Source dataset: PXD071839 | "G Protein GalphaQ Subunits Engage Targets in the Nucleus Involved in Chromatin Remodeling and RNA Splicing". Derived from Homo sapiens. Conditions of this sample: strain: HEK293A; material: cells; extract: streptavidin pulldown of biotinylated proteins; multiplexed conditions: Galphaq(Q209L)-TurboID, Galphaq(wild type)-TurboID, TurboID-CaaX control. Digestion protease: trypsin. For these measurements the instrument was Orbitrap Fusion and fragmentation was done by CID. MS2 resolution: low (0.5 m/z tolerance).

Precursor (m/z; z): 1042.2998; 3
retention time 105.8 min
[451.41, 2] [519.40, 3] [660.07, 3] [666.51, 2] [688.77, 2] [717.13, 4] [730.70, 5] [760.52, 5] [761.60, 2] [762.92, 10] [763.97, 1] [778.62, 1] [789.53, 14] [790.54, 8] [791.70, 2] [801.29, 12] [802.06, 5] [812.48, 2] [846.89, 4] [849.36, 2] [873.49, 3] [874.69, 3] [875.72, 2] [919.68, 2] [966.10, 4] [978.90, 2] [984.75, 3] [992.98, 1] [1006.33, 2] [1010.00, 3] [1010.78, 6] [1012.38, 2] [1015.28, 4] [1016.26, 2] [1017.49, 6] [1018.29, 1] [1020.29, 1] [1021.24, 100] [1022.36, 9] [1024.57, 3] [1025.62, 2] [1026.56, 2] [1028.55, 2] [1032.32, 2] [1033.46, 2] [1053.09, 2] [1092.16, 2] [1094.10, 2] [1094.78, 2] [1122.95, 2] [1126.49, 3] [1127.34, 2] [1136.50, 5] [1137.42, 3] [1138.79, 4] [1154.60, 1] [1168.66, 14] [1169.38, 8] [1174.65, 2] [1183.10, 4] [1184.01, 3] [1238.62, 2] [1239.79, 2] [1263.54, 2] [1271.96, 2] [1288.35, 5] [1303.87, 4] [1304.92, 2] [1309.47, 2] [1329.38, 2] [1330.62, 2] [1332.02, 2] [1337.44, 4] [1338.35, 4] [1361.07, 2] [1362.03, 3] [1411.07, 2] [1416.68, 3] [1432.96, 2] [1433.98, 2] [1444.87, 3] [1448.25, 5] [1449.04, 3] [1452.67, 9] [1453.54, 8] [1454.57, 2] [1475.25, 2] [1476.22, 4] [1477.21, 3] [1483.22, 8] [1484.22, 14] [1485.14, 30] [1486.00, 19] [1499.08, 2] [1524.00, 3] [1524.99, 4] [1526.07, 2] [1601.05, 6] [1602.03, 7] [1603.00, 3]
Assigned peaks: -
Candidates, best first: none found